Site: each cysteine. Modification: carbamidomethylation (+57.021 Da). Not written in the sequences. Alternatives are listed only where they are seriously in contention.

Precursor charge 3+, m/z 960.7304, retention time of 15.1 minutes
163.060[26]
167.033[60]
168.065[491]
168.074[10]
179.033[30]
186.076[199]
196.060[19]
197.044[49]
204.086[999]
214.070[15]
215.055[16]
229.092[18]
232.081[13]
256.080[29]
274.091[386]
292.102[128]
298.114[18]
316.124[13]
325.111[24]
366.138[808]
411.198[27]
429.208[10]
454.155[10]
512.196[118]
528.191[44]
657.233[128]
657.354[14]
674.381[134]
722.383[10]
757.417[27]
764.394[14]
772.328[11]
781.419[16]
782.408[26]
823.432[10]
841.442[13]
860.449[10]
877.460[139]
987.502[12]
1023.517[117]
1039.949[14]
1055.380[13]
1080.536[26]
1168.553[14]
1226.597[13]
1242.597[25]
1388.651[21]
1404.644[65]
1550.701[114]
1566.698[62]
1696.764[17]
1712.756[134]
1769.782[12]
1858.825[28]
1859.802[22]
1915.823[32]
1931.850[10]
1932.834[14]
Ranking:
1) GGNLSVK carrying about 2206 Da of N-glycan of unsettled composition: probable, 90%
Observed mass: 2879.169 Da
Identified fragments:
ion	m/z
HexNAc oxonium	204.086
HexHexNAc oxonium	366.138
HexNAc-2H2O oxonium	168.065
NeuAc-H2O oxonium	274.091
HexNAc-H2O oxonium	186.076
Y1	877.460
Y0	674.381
HexHexNAcNeuAc oxonium	657.233
NeuAc oxonium	292.102
HexHexNAcFuc oxonium	512.196
Y1+Fuc	1023.517
Y4	1404.644
Y5	1566.698
Hex2HexNAc oxonium	528.191
b5-H2O	411.198
Y2	1080.536
Y3	1242.597
b3	229.092
Y2+Fuc	1226.597
b5	429.208

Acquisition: The digest was prepared with trypsin. Ion dissociation was performed by HCD.